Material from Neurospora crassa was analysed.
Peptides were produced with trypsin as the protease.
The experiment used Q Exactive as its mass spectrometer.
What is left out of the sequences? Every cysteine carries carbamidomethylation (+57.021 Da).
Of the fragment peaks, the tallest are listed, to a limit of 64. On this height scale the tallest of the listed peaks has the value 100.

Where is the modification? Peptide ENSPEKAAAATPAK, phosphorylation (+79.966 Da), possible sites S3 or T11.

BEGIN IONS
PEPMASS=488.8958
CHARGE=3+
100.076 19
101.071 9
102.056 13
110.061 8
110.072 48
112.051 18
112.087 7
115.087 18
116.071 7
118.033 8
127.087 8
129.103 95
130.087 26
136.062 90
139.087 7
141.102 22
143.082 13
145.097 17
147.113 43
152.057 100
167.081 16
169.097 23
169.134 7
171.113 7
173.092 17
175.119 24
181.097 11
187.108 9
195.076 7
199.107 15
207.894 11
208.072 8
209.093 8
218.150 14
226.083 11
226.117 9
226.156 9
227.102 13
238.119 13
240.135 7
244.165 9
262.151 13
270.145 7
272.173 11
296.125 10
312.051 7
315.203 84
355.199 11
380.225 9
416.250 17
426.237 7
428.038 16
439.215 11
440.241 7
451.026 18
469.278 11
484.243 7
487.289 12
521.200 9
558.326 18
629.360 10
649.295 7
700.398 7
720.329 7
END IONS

Modification site S3, peptide ENS(+79.97)PEKAAAATPAK. The observation of y(4) at 416.250, y(5) at 487.289 and y(6) at 558.326 is consistent with S3 and inconsistent with T11.

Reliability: 99%
Annotation: 147.113 -> y(1); 218.150 -> y(2); 315.203 -> y(3); 416.250 -> y(4); 487.289 -> y(5); 558.326 -> y(6); 629.360 -> y(7); 700.398 -> y(8); 129.103 -> y(1)-H2O; 130.087 -> y(1)-NH3; 469.278 -> y(5)-H2O; 226.083 -> b(2)-H2O; 102.056 -> a(1); 270.145 -> internal ATP; 355.199 -> internal PEK; 426.237 -> internal PEKA